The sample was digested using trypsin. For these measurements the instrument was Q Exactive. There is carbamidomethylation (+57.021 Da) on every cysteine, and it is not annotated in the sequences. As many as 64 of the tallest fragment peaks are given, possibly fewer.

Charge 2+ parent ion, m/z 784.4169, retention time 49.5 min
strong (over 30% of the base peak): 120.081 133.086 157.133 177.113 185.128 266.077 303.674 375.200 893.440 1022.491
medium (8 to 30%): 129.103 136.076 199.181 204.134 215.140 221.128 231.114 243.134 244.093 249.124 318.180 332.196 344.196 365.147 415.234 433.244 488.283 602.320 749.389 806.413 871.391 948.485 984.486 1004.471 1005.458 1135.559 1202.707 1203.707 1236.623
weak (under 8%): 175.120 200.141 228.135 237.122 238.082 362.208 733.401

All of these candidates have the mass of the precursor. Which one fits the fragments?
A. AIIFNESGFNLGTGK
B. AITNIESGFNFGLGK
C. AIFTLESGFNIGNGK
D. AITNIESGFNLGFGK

C, AIFTLESGFNIGNGK. Ion types: b and y; matched: 3 for A, 2 for B, 14 for C and 2 for D.

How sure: probable
Peak assignments:
120.081  immonium F
129.103  y1-H2O
157.133  a2
185.128  b2
200.141  NI-CO internal
204.134  y2
215.140  TL internal
221.128  FT-CO internal
228.135  NI internal
231.114  FT-H2O internal
243.134  LE internal
249.124  FT internal
318.180  y3
332.196  b3
344.196  IFT-H2O internal
362.208  IFT internal
375.200  y4
415.234  b4-H2O
433.244  b4
488.283  y5
602.320  y6
749.389  y7
806.413  y8
893.440  y9
948.485  b9-H2O
1004.471  y10-H2O
1005.458  y10-NH3
1022.491  y10
1135.559  y11
1236.623  y12